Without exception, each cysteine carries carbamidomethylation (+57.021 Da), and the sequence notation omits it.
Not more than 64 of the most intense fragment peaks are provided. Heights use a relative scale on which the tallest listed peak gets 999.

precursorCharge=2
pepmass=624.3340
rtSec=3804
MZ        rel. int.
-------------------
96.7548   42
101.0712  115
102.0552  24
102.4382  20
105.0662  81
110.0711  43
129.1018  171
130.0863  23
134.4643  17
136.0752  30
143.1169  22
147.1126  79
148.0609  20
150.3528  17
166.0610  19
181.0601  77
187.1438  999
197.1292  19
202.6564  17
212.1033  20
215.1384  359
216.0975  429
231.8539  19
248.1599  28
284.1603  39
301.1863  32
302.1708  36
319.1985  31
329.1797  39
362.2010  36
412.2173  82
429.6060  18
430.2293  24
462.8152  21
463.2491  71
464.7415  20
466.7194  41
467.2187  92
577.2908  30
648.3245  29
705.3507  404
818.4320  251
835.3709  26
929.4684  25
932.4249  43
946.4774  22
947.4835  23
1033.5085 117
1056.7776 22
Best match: TLSQIGANTNTK
Chance of being right: 0.99
Mods: none
Precursor error: +1.4 ppm
Matched intensity: 81%
Cleavages seen: 10 of 11
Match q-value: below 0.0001
Source protein: Calponin-homology (CH) domain-containing protein (TRIADDRAFT_61380, B3SAU1)
Precursor neutral mass: 1246.653 Da
Residues the ladder does not order: T1-L2
Identified fragments: y1 = 147.1126, y2 = 248.1599, y3 = 362.2010, y4 = 463.2491, y5 = 577.2908, y6 = 648.3245, y7 = 705.3507, y8 = 818.4320, y9 = 946.4774, y10 = 1033.5085, b2 = 215.1384, b3 = 302.1708, b4 = 430.2293, y1-H2O = 129.1018, y1-NH3 = 130.0863, y9-NH3 = 929.4684, y9-H2O++ = 464.7415, b2-H2O = 197.1292, b3-H2O = 284.1603, b4-H2O = 412.2173, a2 = 187.1438, int. SQ = 216.0975, int. LSQ = 329.1797, immonium Q = 101.0712, y9 13C = 947.4835

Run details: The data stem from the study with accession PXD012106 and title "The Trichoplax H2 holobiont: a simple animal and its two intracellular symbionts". The sample originates from Trichoplax sp. H2. Experimental condition: material: whole animals. The peptides come from proteins digested with trypsin. Fragment spectra were generated by HCD and measured on Q Exactive.